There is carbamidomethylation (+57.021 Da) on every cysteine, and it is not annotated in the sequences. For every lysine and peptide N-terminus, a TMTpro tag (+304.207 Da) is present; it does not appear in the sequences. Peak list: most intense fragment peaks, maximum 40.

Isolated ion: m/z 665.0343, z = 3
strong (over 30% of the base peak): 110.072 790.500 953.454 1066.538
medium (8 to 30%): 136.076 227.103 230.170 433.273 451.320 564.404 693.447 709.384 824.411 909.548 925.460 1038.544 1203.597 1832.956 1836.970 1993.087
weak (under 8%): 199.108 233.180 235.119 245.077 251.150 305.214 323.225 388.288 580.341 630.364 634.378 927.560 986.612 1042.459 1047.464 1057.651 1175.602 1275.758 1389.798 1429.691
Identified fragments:
m/z 110.07: H immonium
m/z 199.11: PE-CO internal
m/z 227.10: PE internal
m/z 235.12: HP internal
m/z 245.08: ED internal
m/z 251.15: LH internal
m/z 305.21: cleaved tag
m/z 433.27: b(1)
m/z 451.32: y(1)
m/z 564.40: y(2)
m/z 580.34: b(2)
m/z 693.45: y(3)
m/z 709.38: b(3)
m/z 790.50: y(4)
m/z 824.41: b(4)
m/z 909.55: y(5)-H2O
m/z 925.46: a(5)
m/z 927.56: y(5)
m/z 953.45: b(5)
m/z 1038.54: a(6)
m/z 1066.54: b(6)
m/z 1175.60: a(7)
m/z 1203.60: b(7)
m/z 1429.69: b(9)
m/z 1993.09: prec
First choice: QFEDELHPELK
Match confidence: confident, 99%
Modified residues: only the fixed ones
Theoretical neutral mass: 1992.0813 Da
Explained intensity: 86%
Precursor neutral mass: 1992.081 Da
Order not fixed by the main ion series: none

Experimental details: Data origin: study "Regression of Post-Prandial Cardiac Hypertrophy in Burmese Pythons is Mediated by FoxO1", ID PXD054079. The sample originates from Python bivittatus. Conditions of this sample: material: heart ventricle tissue; mixed: pooled feeding timepoints (TMT multiplex). Proteolytic enzyme: trypsin. What were the spectra measured on? Q Exactive HF-X. These are deconvoluted peaks, so an ion of higher charge, the precursor included, can appear at its 1+ m/z.